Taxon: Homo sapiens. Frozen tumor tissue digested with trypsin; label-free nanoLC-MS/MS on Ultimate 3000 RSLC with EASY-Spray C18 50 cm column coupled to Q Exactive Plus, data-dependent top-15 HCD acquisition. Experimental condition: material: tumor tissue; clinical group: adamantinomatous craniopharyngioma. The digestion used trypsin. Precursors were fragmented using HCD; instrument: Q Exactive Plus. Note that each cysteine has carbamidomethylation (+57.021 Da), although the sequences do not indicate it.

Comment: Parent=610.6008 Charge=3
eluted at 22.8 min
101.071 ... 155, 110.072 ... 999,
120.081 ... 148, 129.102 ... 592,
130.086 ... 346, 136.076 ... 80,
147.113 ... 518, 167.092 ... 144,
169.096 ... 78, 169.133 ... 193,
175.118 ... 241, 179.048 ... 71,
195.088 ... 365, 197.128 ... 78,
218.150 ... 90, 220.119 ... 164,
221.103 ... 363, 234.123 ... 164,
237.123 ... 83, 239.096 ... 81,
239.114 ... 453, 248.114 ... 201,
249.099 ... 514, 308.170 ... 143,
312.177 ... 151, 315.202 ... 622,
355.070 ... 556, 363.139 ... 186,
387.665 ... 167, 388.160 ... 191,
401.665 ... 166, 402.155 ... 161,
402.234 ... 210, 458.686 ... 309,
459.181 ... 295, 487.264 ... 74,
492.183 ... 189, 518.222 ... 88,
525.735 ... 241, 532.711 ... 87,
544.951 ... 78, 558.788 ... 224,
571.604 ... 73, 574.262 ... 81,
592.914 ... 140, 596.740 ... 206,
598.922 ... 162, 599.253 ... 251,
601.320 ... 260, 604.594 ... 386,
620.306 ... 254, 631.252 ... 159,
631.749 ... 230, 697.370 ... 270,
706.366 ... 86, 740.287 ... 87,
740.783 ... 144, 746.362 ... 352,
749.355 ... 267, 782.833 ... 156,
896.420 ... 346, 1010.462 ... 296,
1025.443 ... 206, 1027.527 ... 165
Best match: QHNESSHNFESMSPAK (confidence 99%)
Modified residues: none | Chemical formula: C75H112N24O28S | Theoretical neutral mass: 1828.7799 Da | Share of listed intensity explained: 53% | Cleavages seen: 10 of 15 | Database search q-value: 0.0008 | Organism: Homo sapiens | Observed mass: 1828.781 Da
Matched peaks: 101.07 a1, 110.07 imm(H), 120.08 imm(F), 129.10 y1-H2O, 130.09 y1-NH3, 147.11 y1, 169.10 int. PA, 218.15 y2, 248.11 b2-H2O, 249.10 b2-NH3, 315.20 y3, 363.14 b3-NH3, 401.67 b7-H2O^2, 402.16 b7-NH3^2, 402.23 y4, 458.69 b8-H2O^2, 459.18 b8-NH3^2, 492.18 b4-NH3, 532.71 b9-NH3^2, 574.26 y10^2, 596.74 b10-H2O^2, 604.59 p-H2O^3, 620.31 y6, 749.36 y7, 782.83 y14^2, 896.42 y8, 1010.46 y9